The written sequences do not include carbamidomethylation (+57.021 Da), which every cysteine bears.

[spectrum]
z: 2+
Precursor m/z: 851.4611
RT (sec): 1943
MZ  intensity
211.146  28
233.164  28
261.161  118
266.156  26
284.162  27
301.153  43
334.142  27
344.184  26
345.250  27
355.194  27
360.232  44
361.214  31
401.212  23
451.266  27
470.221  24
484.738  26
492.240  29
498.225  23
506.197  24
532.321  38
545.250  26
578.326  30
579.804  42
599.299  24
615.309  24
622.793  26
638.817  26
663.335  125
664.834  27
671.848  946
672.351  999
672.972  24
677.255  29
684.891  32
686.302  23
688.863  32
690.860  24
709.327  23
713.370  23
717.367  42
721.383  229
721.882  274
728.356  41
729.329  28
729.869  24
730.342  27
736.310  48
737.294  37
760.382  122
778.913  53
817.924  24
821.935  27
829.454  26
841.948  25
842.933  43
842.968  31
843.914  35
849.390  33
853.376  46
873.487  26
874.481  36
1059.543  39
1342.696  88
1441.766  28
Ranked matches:
1) FIVPSVADNVERVEK | fairly confident, 90%
Modifications: none | Calculated monoisotopic mass: 1700.9097 Da | Mass error: -1.2 ppm | Matched intensity: 68% | Bond coverage: 5 of 14 | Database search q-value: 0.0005 | Protein match: DUF493 domain containing protein (BB050_02371, A0A1G5JH29) | Residues the ladder does not order: F1-I2, P4-S5, A7-D8, N9-K15
Fragment annotation:
- y12^2 M+1, 672.35
- y12^2, 671.85
- y13^2 M+1, 721.88
- y13^2, 721.38
- y12-NH3^2, 663.34
- b2, 261.16
- y12, 1342.70
- b3, 360.23
- p-NH3^2, 842.93
- y10^2, 579.80
- y9, 1059.54
- a2, 233.16
- y13, 1441.77
- internal VPS, 284.16
- b8, 829.45
- y7, 873.49
- internal PSVAD, 470.22

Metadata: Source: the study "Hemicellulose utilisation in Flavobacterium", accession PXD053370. Organism of origin: Flavobacterium sp. F52. Protease for the digest: trypsin. Data acquired on Orbitrap Fusion.